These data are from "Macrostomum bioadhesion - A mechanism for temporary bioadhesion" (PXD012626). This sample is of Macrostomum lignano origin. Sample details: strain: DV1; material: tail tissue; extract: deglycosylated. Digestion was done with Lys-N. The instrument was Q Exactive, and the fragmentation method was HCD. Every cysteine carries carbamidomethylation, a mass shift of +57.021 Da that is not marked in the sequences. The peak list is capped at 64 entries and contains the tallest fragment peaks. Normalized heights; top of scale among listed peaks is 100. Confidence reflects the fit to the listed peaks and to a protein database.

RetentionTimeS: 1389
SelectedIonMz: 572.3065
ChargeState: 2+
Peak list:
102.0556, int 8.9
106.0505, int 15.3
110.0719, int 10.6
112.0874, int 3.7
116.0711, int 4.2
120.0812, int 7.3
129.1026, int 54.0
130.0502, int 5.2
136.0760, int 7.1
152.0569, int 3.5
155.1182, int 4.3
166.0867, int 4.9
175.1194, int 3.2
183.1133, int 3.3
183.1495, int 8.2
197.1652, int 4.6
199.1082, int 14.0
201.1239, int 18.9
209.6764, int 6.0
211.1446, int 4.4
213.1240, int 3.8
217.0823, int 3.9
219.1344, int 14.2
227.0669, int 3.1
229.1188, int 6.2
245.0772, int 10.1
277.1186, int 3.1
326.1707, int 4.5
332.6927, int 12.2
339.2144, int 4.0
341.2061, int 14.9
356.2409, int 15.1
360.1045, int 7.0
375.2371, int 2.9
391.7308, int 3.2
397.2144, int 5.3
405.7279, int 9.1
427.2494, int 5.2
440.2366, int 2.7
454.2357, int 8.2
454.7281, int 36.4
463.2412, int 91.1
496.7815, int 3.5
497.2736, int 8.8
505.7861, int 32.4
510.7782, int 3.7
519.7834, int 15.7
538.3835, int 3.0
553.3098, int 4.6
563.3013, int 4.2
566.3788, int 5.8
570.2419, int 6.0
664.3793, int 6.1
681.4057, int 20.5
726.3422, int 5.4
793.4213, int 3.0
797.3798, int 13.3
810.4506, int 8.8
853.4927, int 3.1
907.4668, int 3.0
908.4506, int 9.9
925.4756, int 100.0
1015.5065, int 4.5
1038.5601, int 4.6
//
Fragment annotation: 925.4756 is b8, 463.2412 is b8^2, 454.7281 is b8-NH3^2, 681.4057 is b6, 201.1239 is y2-H2O, 519.7834 is b9^2, 106.0505 is y1, 356.2409 is b3, 341.2061 is b6^2, 219.1344 is y2, 332.6927 is b6-NH3^2, 245.0772 is int(DE), 908.4506 is b8-NH3, 405.7279 is b7^2, 102.0556 is E immonium, 810.4506 is b7, 183.1495 is int(PL-CO), 454.2357 is b8-H2O^2, 360.1045 is int(DED), 229.1188 is int(LD), 664.3793 is b6-NH3, 570.2419 is int(PLDED), 566.3788 is b5, 397.2144 is b7-NH3^2, 1038.5601 is b9, 326.1707 is int(PLD), 1015.5065 is y9, 211.1446 is int(PL), 563.3013 is precursor-H2O^2, 339.2144 is b3-NH3, 217.0823 is int(DE-CO), 112.0874 is R-NH3 immonium, 510.7782 is b9-H2O^2, 183.1133 is b2-NH3, 227.0669 is int(DE-H2O), 907.4668 is b8-H2O, 538.3835 is a5, 793.4213 is b7-NH3
Best match: KARPLDEDLS
Posterior probability: 0.99
Modifications: none
Calculated mass: 1142.5932 Da
Error: +4.6 ppm
Share of listed intensity explained: 70%
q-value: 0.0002
Stretches of unproven order: A2-R3, P4-L5